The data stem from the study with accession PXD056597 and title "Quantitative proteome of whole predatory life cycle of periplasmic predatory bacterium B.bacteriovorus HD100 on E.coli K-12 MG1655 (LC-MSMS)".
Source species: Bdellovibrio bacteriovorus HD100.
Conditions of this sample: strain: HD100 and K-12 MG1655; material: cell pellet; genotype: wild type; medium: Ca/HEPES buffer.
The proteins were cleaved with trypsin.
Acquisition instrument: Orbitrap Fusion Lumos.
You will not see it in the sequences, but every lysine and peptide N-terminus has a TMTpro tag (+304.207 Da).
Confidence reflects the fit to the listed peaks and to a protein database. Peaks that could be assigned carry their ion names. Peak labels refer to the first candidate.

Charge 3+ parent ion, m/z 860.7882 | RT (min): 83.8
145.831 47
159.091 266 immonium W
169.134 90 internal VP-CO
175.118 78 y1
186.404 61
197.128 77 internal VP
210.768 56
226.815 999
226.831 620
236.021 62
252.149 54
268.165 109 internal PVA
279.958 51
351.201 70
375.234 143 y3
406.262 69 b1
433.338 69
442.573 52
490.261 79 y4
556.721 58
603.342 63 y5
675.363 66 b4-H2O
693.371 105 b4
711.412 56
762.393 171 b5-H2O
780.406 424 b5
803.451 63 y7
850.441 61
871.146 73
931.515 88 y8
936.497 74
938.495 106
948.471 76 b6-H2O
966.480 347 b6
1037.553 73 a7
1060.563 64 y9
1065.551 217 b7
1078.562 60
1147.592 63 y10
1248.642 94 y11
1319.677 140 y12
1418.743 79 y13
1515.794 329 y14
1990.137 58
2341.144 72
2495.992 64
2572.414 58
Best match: TEGTSWVPVATSEQSLLDTVR (confidence 0.99)
Modifications: only the fixed ones; Molecular formula: C106[13C]7H183N27[15N]2O39; Calculated mass: 2579.3404 Da; Mass error: +0.9 ppm; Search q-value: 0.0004; Source protein: Uncharacterized protein (Bd3439, Q6MHU7); Organism: Bdellovibrio bacteriovorus; Observed mass: 2579.343 Da; Stretches of unproven order: E2-T4, S15-L16, T19-V20